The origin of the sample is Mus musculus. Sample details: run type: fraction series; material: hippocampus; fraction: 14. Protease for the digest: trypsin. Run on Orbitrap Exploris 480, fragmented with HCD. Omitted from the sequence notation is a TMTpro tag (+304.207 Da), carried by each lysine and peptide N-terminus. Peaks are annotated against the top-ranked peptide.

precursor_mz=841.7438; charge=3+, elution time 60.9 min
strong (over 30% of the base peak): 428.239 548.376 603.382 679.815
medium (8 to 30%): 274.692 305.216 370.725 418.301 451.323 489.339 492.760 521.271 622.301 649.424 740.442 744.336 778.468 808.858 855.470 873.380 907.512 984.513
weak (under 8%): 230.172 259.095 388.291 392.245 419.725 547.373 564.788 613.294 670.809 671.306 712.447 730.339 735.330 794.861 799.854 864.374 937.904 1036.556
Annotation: 451.32: y1 +K, 548.38: y2 +P, 274.69: y2^2, 649.42: y3 +T, 778.47: y4 +E, 907.51: y5 +E, 1036.56: y6 +E, 418.30: b1 +L, 489.34: b2 +A, 603.38: b3 +N, 740.44: b4 +H, 370.73: b4^2, 855.47: b5 +D, 428.24: b5^2, 984.51: b6 +E, 492.76: b6^2, 521.27: b7^2 +G, 564.79: b8^2 +S, 622.30: b9^2 +D, 679.82: b10^2 +D, 744.34: b11^2 +E, 808.86: b12^2 +E, 873.38: b13^2 +E, 937.90: b14^2 +E, 419.73: b5-NH3^2, 613.29: b9-H2O^2, 670.81: b10-H2O^2, 671.31: b10-NH3^2, 735.33: b11-H2O^2, 799.85: b12-H2O^2, 864.37: b13-H2O^2, 712.45: a4, 259.10: int(EE), 305.22: tag ion
ID: LANHDEGSDDEEEETPK (prob. 0.99)
Mods: only the fixed ones; Theoretical neutral mass: 2522.1906 Da; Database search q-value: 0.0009